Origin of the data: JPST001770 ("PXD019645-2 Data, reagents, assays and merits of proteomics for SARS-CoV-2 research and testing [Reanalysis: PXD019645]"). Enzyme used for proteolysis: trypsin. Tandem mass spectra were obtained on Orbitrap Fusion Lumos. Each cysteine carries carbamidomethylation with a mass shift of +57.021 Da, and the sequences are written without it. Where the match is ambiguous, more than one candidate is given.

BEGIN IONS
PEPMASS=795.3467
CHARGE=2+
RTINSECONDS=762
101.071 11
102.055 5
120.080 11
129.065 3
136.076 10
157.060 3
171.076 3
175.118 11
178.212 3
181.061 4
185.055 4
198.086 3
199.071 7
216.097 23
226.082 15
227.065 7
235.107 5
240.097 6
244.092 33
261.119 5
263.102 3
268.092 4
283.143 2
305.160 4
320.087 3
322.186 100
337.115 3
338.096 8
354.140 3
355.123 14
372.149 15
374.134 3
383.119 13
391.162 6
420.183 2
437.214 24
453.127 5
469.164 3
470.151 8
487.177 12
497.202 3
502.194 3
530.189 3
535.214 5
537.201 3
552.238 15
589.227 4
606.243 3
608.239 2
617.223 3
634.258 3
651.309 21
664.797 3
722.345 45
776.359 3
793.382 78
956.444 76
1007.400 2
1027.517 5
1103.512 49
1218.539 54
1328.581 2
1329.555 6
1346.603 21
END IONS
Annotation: 175.118 = y1 +R | 322.186 = y2 +F | 437.214 = y3 +D | 552.238 = y4 +D | 651.309 = y5 +V | 722.345 = y6 +A | 793.382 = y7 +A | 956.444 = y8 +Y | 1103.512 = y9 +F | 1218.539 = y10 +D | 1346.603 = y11 +Q | 244.092 = b2 +NE | 372.149 = b3 +Q | 487.177 = b4 +D | 305.160 = y2-NH3 | 420.183 = y3-NH3 | 535.214 = y4-NH3 | 776.359 = y7-NH3 | 1328.581 = y11-H2O | 664.797 = y11-H2O++ | 226.082 = b2-H2O | 227.065 = b2-NH3 | 354.140 = b3-H2O | 355.123 = b3-NH3 | 469.164 = b4-H2O | 470.151 = b4-NH3 | 617.223 = b5-NH3 | 216.097 = a2 | 235.107 = internal YA | 263.102 = internal DF | 391.162 = internal QDF | 497.202 = internal DFYA | 101.071 = imm. Q | 102.055 = imm. E | 120.080 = imm. F | 136.076 = imm. Y
ID: NEQDFYAAVDDFR - confident
Molecular formula: C70H96N18O25
Intensity explained: 86%
Order not fixed by the main ion series: N1-E2